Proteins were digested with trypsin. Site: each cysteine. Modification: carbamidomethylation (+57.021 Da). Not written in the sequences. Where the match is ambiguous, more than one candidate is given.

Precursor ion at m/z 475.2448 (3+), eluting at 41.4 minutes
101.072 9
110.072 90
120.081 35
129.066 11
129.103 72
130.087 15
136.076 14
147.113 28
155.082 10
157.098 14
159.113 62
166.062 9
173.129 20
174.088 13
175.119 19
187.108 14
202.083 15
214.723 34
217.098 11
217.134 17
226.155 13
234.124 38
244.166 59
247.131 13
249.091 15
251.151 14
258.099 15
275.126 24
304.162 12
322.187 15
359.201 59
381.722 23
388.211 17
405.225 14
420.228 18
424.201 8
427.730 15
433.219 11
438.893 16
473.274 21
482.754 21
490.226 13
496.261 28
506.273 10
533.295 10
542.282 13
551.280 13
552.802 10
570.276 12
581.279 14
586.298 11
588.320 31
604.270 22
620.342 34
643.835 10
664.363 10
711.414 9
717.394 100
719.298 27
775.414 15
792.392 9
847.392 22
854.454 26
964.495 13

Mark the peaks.
101.072: imm. Q, 110.072: imm. H, 120.081: imm. F, 129.103: y1-18, 130.087: y1-17, 147.113: y1, 226.155: y2-18, 244.166: y2, 247.131: HH-28 internal, 249.091: b2, 251.151: IH internal, 275.126: HH internal, 322.187: AIH internal, 359.201: y6^2, 388.211: IHH internal, 427.730: y7^2, 473.274: y4, 496.261: y8^2, 506.273: b5-64, 552.802: y9^2, 570.276: b5, 588.320: y10^2, 620.342: y5, 717.394: y6, 854.454: y7

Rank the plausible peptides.
M(+15.99)TAIHHPFTQPK, probability 0.99

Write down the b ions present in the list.
b2 and b5.

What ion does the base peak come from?
Identity of m/z 717.394: y6 - the last 6 residues (PFTQPK), charge 1+.